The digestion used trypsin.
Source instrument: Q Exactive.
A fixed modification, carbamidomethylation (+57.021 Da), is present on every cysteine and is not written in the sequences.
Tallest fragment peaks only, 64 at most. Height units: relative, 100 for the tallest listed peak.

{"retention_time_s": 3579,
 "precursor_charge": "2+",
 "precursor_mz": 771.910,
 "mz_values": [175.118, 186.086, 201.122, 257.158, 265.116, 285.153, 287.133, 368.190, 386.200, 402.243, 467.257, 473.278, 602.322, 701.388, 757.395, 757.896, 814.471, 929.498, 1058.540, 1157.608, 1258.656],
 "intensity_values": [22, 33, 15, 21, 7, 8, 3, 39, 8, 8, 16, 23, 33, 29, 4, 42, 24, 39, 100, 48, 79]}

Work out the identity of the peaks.
y10 1058.540, y12 1258.656, y11 1157.608, b5-H2O 368.190, y9 929.498, b3 186.086, y6 602.322, y7 701.388, y8 814.471, y5 473.278, y1 175.118, y2-NH3 257.158, b6-H2O 467.257, VT internal 201.122, y4 402.243, b5 386.200, b4 285.153

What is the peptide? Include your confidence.
- GGAVTVEDLVEAGAVR (confidence 99%)

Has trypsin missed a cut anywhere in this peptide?
No, none.

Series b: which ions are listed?
b3, b4 and b5.

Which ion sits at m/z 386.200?
m/z 386.200, ion b5, the first 5 residues (GGAVT), charge 1+.

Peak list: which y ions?
y1, y4, y5, y6, y7, y8, y9, y10, y11 and y12.